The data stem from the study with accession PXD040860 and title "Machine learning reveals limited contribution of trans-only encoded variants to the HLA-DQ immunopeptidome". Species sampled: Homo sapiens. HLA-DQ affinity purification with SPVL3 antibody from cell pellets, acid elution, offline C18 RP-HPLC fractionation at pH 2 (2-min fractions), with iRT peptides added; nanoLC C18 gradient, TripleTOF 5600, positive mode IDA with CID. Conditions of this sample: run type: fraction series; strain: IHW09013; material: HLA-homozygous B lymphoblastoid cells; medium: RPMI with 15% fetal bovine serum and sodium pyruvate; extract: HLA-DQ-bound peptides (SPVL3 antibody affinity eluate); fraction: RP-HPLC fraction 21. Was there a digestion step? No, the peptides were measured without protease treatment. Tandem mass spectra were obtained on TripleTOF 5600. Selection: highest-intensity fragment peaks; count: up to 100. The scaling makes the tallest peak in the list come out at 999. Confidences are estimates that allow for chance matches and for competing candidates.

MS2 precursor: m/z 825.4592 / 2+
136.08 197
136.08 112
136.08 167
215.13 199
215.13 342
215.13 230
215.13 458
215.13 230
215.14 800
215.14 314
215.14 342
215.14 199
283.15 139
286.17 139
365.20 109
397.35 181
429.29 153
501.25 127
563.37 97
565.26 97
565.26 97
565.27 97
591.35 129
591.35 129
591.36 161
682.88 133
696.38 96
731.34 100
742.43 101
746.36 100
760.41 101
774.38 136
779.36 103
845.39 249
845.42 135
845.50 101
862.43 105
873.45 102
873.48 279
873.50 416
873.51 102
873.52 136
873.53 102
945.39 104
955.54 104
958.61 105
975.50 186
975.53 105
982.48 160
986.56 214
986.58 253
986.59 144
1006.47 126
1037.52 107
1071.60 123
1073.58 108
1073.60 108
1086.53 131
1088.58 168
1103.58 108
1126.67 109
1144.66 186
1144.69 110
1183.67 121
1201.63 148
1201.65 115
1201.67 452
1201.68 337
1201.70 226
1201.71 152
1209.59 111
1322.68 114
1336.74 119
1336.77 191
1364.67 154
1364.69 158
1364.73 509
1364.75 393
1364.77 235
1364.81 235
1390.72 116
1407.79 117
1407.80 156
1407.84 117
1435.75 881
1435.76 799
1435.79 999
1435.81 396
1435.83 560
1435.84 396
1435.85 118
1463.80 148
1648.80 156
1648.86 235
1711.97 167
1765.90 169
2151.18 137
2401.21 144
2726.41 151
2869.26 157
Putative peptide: IILNHPGQISAGYAPV
Est. probability: 0.99
Elemental formula: C76H120N20O21 | Precursor error: +6.2 ppm | Explained intensity: 21% | Bond coverage: 8 of 15 | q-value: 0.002 | Measured neutral mass: 1648.904 Da
Fragment matches: immonium Y = 136.08; y2 = 215.14; y3 = 286.17; a5 = 563.37; b5 = 591.36; b13 2+ = 682.88; y15-NH3 2+ = 760.41; a8 = 845.50; b8 = 873.50; b9 = 986.58; b10 = 1073.60; b11 = 1144.66; b12-H2O = 1183.67; b12 = 1201.67; a13 = 1336.74; b13 = 1364.73; a14 = 1407.79; b14 = 1435.76